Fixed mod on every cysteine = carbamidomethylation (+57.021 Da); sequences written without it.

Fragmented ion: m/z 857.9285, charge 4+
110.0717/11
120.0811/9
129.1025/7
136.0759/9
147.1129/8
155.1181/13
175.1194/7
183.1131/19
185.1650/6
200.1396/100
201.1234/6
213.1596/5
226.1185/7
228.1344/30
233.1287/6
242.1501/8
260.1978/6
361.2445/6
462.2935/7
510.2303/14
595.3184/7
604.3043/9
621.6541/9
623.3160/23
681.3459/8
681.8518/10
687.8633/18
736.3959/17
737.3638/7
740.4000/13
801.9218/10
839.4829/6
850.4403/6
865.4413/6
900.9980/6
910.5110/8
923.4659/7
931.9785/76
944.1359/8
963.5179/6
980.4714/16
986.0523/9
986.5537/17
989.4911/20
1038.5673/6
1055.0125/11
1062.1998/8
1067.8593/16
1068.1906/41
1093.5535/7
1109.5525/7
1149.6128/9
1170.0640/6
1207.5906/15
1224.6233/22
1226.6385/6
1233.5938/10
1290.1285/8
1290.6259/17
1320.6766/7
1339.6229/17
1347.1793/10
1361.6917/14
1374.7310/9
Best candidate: NLGSEVHLIEDLMDPYLQHGEQGIMFTTLK
ID confidence: confident
Modifications: none; Molecular formula: C152H238N38O48S2; Calculated mass: 3427.6792 Da; Mass error: +1.7 ppm; Intensity explained: 68%; Species: Homo sapiens; Neutral mass: 3427.685 Da; Order not shown by the fragments: N1-L2, G3-H7, E10-D11, P15-Y16, L17-Q18, G20-E21, G23-I24, M25-F26
Ions assigned:
110.0717/11 <imm(H)>
120.0811/9 <imm(F)>
129.1025/7 <y1-H2O>
136.0759/9 <imm(Y)>
147.1129/8 <y1>
155.1181/13 <?>
175.1194/7 <?>
183.1131/19 <?>
185.1650/6 <?>
200.1396/100 <a2>
201.1234/6 <?>
213.1596/5 <?>
226.1185/7 <?>
228.1344/30 <b2>
233.1287/6 <?>
242.1501/8 <internal-LQ>
260.1978/6 <y2>
361.2445/6 <y3>
462.2935/7 <y4>
510.2303/14 <?>
595.3184/7 <?>
604.3043/9 <b11^2+>
621.6541/9 <y16^3+>
623.3160/23 <?>
681.3459/8 <y12^2+>
681.8518/10 <y12^2+ iso1>
687.8633/18 <?>
736.3959/17 <?>
737.3638/7 <b7>
740.4000/13 <y6>
801.9218/10 <y14^2+>
839.4829/6 <?>
850.4403/6 <b8>
865.4413/6 <?>
900.9980/6 <?>
910.5110/8 <y8>
923.4659/7 <y16-NH3^2+>
931.9785/76 <y16^2+>
944.1359/8 <?>
963.5179/6 <b9>
980.4714/16 <y17-H2O^2+>
986.0523/9 <?>
986.5537/17 <?>
989.4911/20 <y17^2+>
1038.5673/6 <y9>
1055.0125/11 <y18^2+>
1062.1998/8 <?>
1067.8593/16 <y28^3+>
1068.1906/41 <y28^3+ iso1>
1093.5535/7 <?>
1109.5525/7 <?>
1149.6128/9 <y10-H2O>
1170.0640/6 <?>
1207.5906/15 <b11>
1224.6233/22 <y11>
1226.6385/6 <?>
1233.5938/10 <y21^2+>
1290.1285/8 <y22^2+>
1290.6259/17 <y22^2+ iso1>
1320.6766/7 <b12>
1339.6229/17 <?>
1347.1793/10 <?>
1361.6917/14 <y12>
1374.7310/9 <?>

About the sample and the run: Source organism: Homo sapiens. Cleaved with trypsin. Fragmentation technique: HCD.